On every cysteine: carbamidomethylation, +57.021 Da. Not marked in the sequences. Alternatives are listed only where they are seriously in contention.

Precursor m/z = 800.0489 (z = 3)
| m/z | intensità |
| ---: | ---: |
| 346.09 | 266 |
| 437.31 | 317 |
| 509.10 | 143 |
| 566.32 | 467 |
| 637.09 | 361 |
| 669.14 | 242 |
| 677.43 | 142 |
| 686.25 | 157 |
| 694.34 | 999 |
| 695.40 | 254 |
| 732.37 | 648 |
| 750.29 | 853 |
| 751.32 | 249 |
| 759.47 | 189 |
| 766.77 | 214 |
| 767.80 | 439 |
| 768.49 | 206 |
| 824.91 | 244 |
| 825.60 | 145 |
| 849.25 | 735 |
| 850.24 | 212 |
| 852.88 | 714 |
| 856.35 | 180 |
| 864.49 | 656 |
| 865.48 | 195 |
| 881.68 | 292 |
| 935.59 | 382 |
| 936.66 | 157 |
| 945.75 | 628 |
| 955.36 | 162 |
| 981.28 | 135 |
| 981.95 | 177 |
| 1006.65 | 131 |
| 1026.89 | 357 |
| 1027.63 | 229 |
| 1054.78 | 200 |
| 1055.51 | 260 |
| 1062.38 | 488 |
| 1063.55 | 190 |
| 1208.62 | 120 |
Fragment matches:
y3 +FDR 437.31
y4 +E 566.32
y5 +Q 694.34
y7 +AV 864.49
y8 +A 935.59
y9 +A 1006.65
y11 +SD 1208.62
y12 2+ +Q 669.14
y15 2+ +VNV 824.91
y16 2+ +I 881.68
y17 2+ +Q 945.75
y18 2+ +Y 1026.89
b3 +(+26.02)-DGF 346.09
b4 +Y 509.10
b5 +Q 637.09
b6 +I 750.29
b7 +V 849.25
b9 +NV 1062.38
b13 2+ 732.37
b14 2+ +A 767.80
b16 2+ +AV 852.88
b18 2+ +QE 981.95
y5 isotope 695.40
b6 isotope 751.32
b7 isotope 850.24
y7 isotope 865.48
y8 isotope 936.66
b9 isotope 1063.55
Sequence: (+26.02)-DGFYQIVNVQSDAAAVQEFDR
Probability: 0.85
Not ruled out: anything else (0.15)
Modifications: an acetaldehyde adduct on the N-terminus; Theoretical neutral mass: 2397.1237 Da; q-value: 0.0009; Observed mass: 2397.125 Da; Order taken from the database: D1-F3, N8-V9, S11-D12, A15-V16, F19-R21

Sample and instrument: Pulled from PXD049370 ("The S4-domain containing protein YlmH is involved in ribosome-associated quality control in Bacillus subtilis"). The specimen is from Bacillus subtilis subsp. subtilis str. 168. Sample conditions: strain: 168; material: cells; medium: LB; extract: anti-FLAG affinity pull-down, in-gel tryptic digest. Cleaved with trypsin. MS/MS acquired on Q Exactive Plus. MS2 resolution: low (0.5 m/z tolerance).